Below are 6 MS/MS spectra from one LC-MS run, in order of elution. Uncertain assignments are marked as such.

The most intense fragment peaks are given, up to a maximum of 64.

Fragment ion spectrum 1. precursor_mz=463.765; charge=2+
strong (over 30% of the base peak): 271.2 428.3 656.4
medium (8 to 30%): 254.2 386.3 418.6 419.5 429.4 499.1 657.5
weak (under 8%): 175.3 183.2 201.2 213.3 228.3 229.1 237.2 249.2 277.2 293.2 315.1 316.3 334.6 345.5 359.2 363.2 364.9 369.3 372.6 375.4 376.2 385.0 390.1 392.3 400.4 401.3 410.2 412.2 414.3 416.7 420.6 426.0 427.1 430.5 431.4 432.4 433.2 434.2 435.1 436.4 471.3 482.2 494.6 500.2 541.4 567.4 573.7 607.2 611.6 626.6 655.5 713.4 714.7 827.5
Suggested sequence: no peptide assigned
Observed mass: 925.515 Da

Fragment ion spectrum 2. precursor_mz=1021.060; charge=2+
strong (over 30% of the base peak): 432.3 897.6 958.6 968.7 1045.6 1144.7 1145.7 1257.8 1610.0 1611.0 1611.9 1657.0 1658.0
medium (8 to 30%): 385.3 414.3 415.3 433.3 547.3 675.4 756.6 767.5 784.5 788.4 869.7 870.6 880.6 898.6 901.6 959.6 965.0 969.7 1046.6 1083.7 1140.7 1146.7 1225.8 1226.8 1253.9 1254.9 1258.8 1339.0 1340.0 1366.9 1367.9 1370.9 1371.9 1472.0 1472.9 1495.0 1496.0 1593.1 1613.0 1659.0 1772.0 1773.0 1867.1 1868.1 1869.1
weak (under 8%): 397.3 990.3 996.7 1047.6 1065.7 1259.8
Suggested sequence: LRDGQTLIVSGIIQDQER
Match confidence: 0.99
Not ruled out: n/a
Chemical formula: C86H149N27O30
Theoretical neutral mass: 2040.0964 Da
Cleavages seen: 14 of 17
Observed mass: 2040.105 Da
Order not fixed by the main ion series: L1-R2, G4-Q5, Q16-E17
Peak labels: b3 = 385.3, a4 or y3-H2O = 414.3, y3 = 432.3, y3 isotope = 433.3, y4 = 547.3, y5 = 675.4, a7 = 756.6, b7-NH3 = 767.5, b7 = 784.5, y6 = 788.4, a8 = 869.7, b8-NH3 = 880.6, b8 = 897.6, b8 isotope = 898.6, y7 = 901.6, y8 = 958.6, y8 isotope = 959.6, b9 = 996.7, y9 = 1045.6, y9 isotope = 1046.6, b10-H2O = 1065.7, b10 = 1083.7, b11 = 1140.7, y10 = 1144.7, y10 isotope = 1145.7, a12 = 1225.8, b12 = 1253.9, b12 isotope = 1254.9, y11 = 1257.8, y11 isotope = 1258.8, b13 = 1366.9, b13 isotope = 1367.9, y12 = 1370.9, y12 isotope = 1371.9, y13 = 1472.0, y13 isotope = 1472.9, b14 = 1495.0, b14 isotope = 1496.0, b15 = 1610.0, b15 isotope = 1611.0, y15 = 1657.0, y15 isotope = 1658.0, y16 = 1772.0, y16 isotope = 1773.0, b17 = 1867.1, b17 isotope = 1868.1

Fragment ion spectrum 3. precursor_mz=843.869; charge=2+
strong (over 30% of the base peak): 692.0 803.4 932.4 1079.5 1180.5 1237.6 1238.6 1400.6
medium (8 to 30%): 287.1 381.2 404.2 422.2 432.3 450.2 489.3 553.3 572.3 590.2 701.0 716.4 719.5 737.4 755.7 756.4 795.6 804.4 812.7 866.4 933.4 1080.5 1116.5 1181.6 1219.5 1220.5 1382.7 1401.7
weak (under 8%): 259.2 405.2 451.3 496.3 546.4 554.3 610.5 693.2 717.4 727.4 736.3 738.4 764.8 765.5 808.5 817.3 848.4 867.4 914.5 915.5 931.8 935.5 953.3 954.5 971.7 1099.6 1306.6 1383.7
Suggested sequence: GTGAYGTFESYGDFSK
Match confidence: 0.99
Not ruled out: n/a
Chemical formula: C76H103N17O27
Theoretical neutral mass: 1685.7209 Da
Cleavages seen: 11 of 15
Observed mass: 1685.723 Da
Order not fixed by the main ion series: G1-G3, F14-K16
Peak labels: a4 = 259.2, b4 = 287.1, y3 = 381.2, a5 = 422.2, b5-H2O = 432.3, b5 = 450.2, b5 isotope = 451.3, b6-H2O = 489.3, y4 = 496.3, y5 = 553.3, y5 isotope = 554.3, b7-H2O = 590.2, y12-H2O 2+ = 692.0, y12 2+ = 701.0, y6 = 716.4, y6 isotope = 717.4, y13 2+ = 736.3, b8-H2O = 737.4, b8-H2O isotope = 738.4, y7 = 803.4, y7 isotope = 804.4, b9-H2O = 866.4, y8-H2O = 914.5, y8-H2O isotope = 915.5, y8 = 932.4, y8 isotope = 933.4, y9 = 1079.5, y9 isotope = 1080.5, b11-H2O = 1116.5, y10 = 1180.5, y10 isotope = 1181.6, y11-H2O = 1219.5, y11 = 1237.6, y11 isotope = 1238.6, b13 = 1306.6, y12-H2O = 1382.7, y12-H2O isotope = 1383.7, y12 = 1400.6, y12 isotope = 1401.7

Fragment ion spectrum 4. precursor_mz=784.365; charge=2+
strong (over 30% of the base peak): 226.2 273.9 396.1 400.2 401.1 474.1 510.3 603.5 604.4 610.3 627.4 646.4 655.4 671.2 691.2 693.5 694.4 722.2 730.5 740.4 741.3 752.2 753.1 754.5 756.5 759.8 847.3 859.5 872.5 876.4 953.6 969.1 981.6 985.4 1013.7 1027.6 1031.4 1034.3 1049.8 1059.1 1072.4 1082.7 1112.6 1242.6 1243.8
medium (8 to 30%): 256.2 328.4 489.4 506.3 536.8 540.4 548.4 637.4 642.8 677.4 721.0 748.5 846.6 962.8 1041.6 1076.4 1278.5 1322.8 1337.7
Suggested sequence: none found
Observed mass: 1566.715 Da

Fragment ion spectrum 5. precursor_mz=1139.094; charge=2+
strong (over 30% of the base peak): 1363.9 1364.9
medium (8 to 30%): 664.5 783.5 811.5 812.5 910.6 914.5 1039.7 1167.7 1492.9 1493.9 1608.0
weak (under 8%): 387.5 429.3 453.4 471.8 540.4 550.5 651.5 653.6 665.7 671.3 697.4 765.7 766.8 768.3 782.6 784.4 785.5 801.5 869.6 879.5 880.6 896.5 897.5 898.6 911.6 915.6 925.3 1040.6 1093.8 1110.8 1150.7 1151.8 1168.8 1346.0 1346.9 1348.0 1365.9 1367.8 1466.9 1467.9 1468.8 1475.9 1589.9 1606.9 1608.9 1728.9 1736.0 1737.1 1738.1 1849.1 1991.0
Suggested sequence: ISLDIENEPVQEVFNYVLR
Match confidence: 0.99
Not ruled out: n/a
Chemical formula: C103H161N25O33
Theoretical neutral mass: 2276.1689 Da
Cleavages seen: 12 of 18
Observed mass: 2276.173 Da
Order not fixed by the main ion series: I1-D4, P9-V10, V17-R19
Peak labels: y3 = 387.5, b4 = 429.3, y4 = 550.5, y5 = 664.5, b6 = 671.3, b7 = 785.5, y6 = 811.5, y6 isotope = 812.5, b8-H2O = 896.5, y7 = 910.6, y7 isotope = 911.6, b8 = 914.5, b8 isotope = 915.6, y15 2+ = 925.3, y8 = 1039.7, y8 isotope = 1040.6, b10-NH3 = 1093.8, b10 = 1110.8, y9-NH3 = 1150.7, y9 = 1167.7, y9 isotope = 1168.8, y11-H2O = 1346.0, y11-NH3 = 1346.9, y11-NH3 isotope = 1348.0, y11 = 1363.9, y11 isotope = 1364.9, b12 = 1367.8, b13 = 1466.9, y12-NH3 = 1475.9, y12 = 1492.9, y12 isotope = 1493.9, y13-NH3 = 1589.9, y13 = 1606.9, y13 isotope = 1608.0, y14 = 1736.0, y14 isotope = 1737.1, y15 = 1849.1

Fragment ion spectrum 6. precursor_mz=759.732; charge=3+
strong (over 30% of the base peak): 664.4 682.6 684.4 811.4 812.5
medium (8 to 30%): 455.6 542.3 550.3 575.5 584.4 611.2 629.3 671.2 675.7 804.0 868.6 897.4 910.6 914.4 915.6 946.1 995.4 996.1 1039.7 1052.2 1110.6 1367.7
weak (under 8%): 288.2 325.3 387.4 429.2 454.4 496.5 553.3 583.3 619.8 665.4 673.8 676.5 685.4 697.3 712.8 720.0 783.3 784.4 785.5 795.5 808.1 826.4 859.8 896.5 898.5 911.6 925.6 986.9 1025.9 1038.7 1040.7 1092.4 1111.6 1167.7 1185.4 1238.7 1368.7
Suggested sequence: ISLDIENEPVQEVFNYVLR
Match confidence: 0.99
Not ruled out: n/a
Chemical formula: C103H161N25O33
Theoretical neutral mass: 2276.1689 Da
Cleavages seen: 14 of 18
Observed mass: 2276.174 Da
Order not fixed by the main ion series: I1-D4, P9-V10
Peak labels: y2 = 288.2, y3 = 387.4, b4 = 429.2, b5 = 542.3, y4 = 550.3, y9-H2O 2+ = 575.5, y9 2+ = 584.4, b11 2+ = 619.8, y5 = 664.4, y5 isotope = 665.4, b6 = 671.2, y11 2+ = 682.6, b12 2+ = 684.4, b7 = 785.5, y13 2+ = 804.0, y6 = 811.4, y6 isotope = 812.5, y14 2+ = 868.6, b8-H2O = 896.5, b8-NH3 = 897.4, b8-NH3 isotope = 898.5, y7 = 910.6, y7 isotope = 911.6, b8 = 914.4, b8 isotope = 915.6, b16 2+ = 946.1, b17 2+ = 995.4, b18 2+ = 1052.2, b10 = 1110.6, b10 isotope = 1111.6, y9 = 1167.7, b11 = 1238.7, b12 = 1367.7, b12 isotope = 1368.7

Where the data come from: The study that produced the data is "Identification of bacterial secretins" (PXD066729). Cell envelopes isolated by mechanical breakage and differential centrifugation, Triton X-100 autolysis, ultracentrifugation, CsCl and sucrose gradients; nozzle-enriched fractions or SDS-PAGE bands trypsin-digested; label-free LC-MS/MS on Orbitrap Elite. Sample conditions: organism: Oscillatoria lutea; material: cell envelope. Protein digestion was performed with trypsin. Acquisition details: instrument LTQ Orbitrap Elite, fragmentation CID. MS2 resolution: low (0.5 m/z tolerance).